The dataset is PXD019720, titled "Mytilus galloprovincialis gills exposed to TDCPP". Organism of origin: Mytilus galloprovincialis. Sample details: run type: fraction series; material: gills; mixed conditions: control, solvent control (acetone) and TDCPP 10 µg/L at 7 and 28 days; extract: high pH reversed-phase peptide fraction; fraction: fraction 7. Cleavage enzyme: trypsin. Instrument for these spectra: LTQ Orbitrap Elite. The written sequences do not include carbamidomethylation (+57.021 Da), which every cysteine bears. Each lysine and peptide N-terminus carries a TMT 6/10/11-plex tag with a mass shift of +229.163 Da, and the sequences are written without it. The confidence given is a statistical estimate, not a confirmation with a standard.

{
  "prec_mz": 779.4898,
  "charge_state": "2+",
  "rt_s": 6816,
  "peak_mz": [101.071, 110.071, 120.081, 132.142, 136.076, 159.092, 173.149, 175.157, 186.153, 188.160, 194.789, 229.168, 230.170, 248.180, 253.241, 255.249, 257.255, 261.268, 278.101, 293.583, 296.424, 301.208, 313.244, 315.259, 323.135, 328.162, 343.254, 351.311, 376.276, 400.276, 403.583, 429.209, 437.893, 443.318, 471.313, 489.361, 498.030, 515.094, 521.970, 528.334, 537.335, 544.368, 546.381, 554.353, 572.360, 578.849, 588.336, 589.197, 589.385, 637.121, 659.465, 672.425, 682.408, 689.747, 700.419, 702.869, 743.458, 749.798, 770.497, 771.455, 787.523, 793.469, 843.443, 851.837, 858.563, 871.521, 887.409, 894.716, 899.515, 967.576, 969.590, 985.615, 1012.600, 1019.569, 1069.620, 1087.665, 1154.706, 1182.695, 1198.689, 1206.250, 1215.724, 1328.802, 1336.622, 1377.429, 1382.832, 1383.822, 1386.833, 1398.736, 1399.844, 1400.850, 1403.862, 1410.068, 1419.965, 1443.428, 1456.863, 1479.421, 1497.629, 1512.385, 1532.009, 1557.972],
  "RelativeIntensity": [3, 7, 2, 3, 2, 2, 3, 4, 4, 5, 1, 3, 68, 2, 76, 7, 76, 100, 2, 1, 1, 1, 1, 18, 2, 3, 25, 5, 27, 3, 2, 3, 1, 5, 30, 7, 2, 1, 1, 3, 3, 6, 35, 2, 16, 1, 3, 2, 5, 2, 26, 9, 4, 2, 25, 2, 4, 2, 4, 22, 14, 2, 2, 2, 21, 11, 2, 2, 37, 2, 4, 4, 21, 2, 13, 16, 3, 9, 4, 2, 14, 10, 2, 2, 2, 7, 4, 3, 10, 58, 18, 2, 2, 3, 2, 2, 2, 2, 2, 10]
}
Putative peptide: LQTQAQLGLK
Probability: 99%
Calculated mass: 1556.9656 Da | Error: -0.3 ppm | Intensity explained: 50% | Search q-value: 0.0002 | Residues the ladder does not order: none
Annotated peaks:
| m/z | ion |
|---|---|
| 230.170 | whole tag |
| 899.515 | b6 |
| 546.381 | y3 |
| 471.313 | b2 |
| 376.276 | y1 |
| 659.465 | y4 |
| 343.254 | b1 |
| 700.419 | b4 |
| 771.455 | b5 |
| 858.563 | y6 |
| 1012.600 | b7 |
| 315.259 | a1 |
| 572.360 | b3 |
| 1087.665 | y8 |
| 1215.724 | y9 |
| 787.523 | y5 |
| 1069.620 | b8 |
| 871.521 | a6 |
| 1557.972 | parent |
| 672.425 | a4 |
| 1182.695 | b9 |
| 489.361 | y2 |
| 544.368 | a3 |
| 443.318 | a2 |
| 969.590 | y7-NH3 |
| 743.458 | a5 |
| 682.408 | b4-H2O |
| 1198.689 | y9-NH3 |
| 101.071 | imm. Q |
| 429.209 | int(QTQA) |
| 328.162 | int(QAQ) |
| 1154.706 | a9 |
| 554.353 | b3-H2O |